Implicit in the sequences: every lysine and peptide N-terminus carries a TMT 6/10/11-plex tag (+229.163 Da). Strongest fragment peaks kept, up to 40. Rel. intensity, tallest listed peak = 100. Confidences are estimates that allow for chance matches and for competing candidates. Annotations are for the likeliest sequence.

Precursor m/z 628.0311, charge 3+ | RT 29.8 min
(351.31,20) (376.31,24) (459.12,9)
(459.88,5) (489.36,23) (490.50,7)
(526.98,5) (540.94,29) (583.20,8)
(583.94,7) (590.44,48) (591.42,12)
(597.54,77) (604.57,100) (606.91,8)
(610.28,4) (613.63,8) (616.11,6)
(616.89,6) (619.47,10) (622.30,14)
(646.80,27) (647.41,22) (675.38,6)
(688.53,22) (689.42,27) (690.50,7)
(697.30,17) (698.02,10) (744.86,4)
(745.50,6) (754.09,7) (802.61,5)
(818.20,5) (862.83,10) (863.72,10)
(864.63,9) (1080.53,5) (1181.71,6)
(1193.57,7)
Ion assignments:
ion	m/z
y1	376.31
y2	489.36
y3	590.44
y4	689.42
y5	802.61
y8	1181.71
b4^2	351.31
b6^2	459.12
b7	1080.53
b7^2	540.94
b8	1193.57
b8^2	597.54
b9^2	646.80
b10^2	697.30
b11^2	754.09
b10-H2O^2	688.53
prec-H2O^3	622.30
y2+i	490.50
y4+i	690.50
Putative peptide: AREDSEYLVTLK
Match confidence: high
Monoisotopic mass: 1881.0613 Da | Share of listed intensity explained: 59% | Backbone bonds with an ion: 7 of 11 | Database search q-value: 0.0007 | From protein: Microtubule cross-linking factor 1 (MTCL1, Q9Y4B5) | Protein's organism: Homo sapiens | Order not fixed by the main ion series: A1-D4, S5-E6

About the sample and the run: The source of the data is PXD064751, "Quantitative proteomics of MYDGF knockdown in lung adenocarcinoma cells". Material from Homo sapiens was analysed. Cleavage enzyme: trypsin. How were the spectra acquired? On Orbitrap Fusion Lumos, using CID. Expect fragment mass errors of up to 0.5 m/z.